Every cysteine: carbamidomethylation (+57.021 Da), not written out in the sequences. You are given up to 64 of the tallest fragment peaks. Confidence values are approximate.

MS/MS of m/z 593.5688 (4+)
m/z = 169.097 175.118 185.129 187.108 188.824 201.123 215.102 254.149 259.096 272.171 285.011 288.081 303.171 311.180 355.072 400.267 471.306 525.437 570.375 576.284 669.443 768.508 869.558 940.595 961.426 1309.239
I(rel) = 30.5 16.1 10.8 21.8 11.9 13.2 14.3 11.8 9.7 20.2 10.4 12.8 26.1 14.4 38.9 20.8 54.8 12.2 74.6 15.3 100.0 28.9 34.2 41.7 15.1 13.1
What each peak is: y1 +R (175.12); y2 +P (272.17); y3 +K (400.27); y4 +A (471.31); y5 +V (570.38); y6 +V (669.44); y7 +V (768.51); y8 +T (869.56); y9 +A (940.60); b2 +VD (215.10); b9 (961.43); a2 (187.11); int AL (185.13); int TV (201.12); int DGD (288.08)
What it could be:
1. VDGDALM(ox)KDVEEIATVVVAKPR: 99%
Mods: oxidation on M7; Theoretical neutral mass: 2370.2465 Da; Matched intensity: 71%; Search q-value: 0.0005; From protein: Protein LLP homolog (Llph, Q9D945); Residues: 35-56

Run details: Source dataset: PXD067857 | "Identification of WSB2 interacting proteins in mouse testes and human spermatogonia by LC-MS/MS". The study covers Homo sapiens and Mus musculus. Proteins were cut into peptides with trypsin. Instrument: Orbitrap Fusion Lumos. Fragment peaks have been charge-reduced to 1+ wherever their charge could be determined.